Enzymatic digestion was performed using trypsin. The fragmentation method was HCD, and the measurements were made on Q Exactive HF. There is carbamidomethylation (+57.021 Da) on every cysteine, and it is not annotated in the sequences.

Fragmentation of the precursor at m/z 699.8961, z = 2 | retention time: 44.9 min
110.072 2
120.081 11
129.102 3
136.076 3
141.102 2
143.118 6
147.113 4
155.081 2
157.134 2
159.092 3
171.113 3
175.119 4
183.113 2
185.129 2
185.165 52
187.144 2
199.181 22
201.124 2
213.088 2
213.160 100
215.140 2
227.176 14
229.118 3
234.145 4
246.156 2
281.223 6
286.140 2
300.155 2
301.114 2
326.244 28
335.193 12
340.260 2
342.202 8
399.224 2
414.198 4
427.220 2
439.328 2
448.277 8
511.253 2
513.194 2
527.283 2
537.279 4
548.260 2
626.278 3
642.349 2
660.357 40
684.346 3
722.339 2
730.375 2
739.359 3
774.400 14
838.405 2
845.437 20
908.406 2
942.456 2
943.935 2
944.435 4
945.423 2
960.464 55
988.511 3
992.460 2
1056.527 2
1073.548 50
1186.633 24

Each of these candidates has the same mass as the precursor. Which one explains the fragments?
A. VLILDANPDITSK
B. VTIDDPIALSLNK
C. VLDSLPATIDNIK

Chosen: A (VLILDANPDITSK).

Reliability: 99%
Identified fragments: 129.102 -> y1-H2O, 147.113 -> y1, 185.165 -> a2, 187.144 -> internal-IT-CO, 199.181 -> internal-LI-CO, 201.124 -> internal-LD-CO, 213.088 -> internal-PD, 213.160 -> b2, 215.140 -> internal-IT, 227.176 -> internal-LI, 229.118 -> internal-LD, 234.145 -> y2, 300.155 -> internal-LDA, 301.114 -> internal-DAN, 326.244 -> b3, 335.193 -> y3, 340.260 -> internal-LIL, 342.202 -> internal-ILD, 414.198 -> internal-LDAN, 427.220 -> internal-PDIT, 439.328 -> b4, 448.277 -> y4, 537.279 -> y10^2+, 642.349 -> y6-H2O, 660.357 -> y6, 774.400 -> y7, 845.437 -> y8, 942.456 -> y9-H2O, 960.464 -> y9, 1056.527 -> y10-NH3, 1073.548 -> y10, 1186.633 -> y11